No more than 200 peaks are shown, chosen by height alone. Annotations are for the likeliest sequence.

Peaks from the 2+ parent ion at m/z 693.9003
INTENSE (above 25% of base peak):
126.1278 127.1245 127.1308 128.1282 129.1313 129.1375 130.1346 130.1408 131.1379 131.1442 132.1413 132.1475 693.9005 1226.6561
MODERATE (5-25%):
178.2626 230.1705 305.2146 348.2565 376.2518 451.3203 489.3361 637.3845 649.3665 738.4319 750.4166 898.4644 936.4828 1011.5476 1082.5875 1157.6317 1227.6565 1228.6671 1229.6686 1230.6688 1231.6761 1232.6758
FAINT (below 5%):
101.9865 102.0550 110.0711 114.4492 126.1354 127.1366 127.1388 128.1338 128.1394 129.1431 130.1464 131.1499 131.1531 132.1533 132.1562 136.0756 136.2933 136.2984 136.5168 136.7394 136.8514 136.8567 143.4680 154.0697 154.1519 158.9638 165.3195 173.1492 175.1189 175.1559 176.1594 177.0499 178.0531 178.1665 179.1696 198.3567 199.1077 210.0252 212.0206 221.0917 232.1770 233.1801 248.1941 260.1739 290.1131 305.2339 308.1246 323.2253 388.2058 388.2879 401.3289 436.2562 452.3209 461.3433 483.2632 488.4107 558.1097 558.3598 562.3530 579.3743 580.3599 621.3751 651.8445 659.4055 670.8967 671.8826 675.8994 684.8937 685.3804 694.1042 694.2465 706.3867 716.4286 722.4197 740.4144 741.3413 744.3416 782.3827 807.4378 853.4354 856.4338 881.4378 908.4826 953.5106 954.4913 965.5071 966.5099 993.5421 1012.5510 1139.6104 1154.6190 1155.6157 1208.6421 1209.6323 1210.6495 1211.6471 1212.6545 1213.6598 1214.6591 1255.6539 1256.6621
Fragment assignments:
imm. E	102.0550
reporter ion	126.1278
reporter ion	126.1354
reporter ion	127.1245
reporter ion	127.1308
reporter ion	127.1366
reporter ion	127.1388
reporter ion	128.1282
reporter ion	128.1338
reporter ion	128.1394
reporter ion	129.1313
reporter ion	129.1375
reporter ion	129.1431
reporter ion	130.1346
reporter ion	130.1408
reporter ion	130.1464
reporter ion	131.1379
reporter ion	131.1442
reporter ion	131.1499
reporter ion	132.1413
reporter ion	132.1475
reporter ion	132.1533
whole tag	305.2146
a1	348.2565
b1	376.2518
y1	451.3203
y1 isotope	452.3209
a2	461.3433
b2	489.3361
y2-H2O	562.3530
y2	580.3599
a3	621.3751
y3	637.3845
b3	649.3665
precursor-H2O²⁺	684.8937
precursor-NH3²⁺	685.3804
precursor²⁺	693.9005
a4	722.4197
y4	738.4319
b4	750.4166
b5	807.4378
y5-NH3	881.4378
y5	898.4644
a6	908.4826
b6	936.4828
y6-H2O	993.5421
y6	1011.5476
y6 isotope	1012.5510
Call: (tmtpro)-ALC(cam)TGEK(tmtpro) (99%)
Modifications: a TMTpro tag on the N-terminus, carbamidomethylation on C3 and a TMTpro tag on K7
Calculated mass: 1385.7834 Da
Bond coverage: 6 of 6
Neutral mass: 1385.786 Da
Order taken from the database: none

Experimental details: Sample species: Mus musculus. Protease for the digest: trypsin. MS instrument: Orbitrap Fusion Lumos | fragmentation: HCD.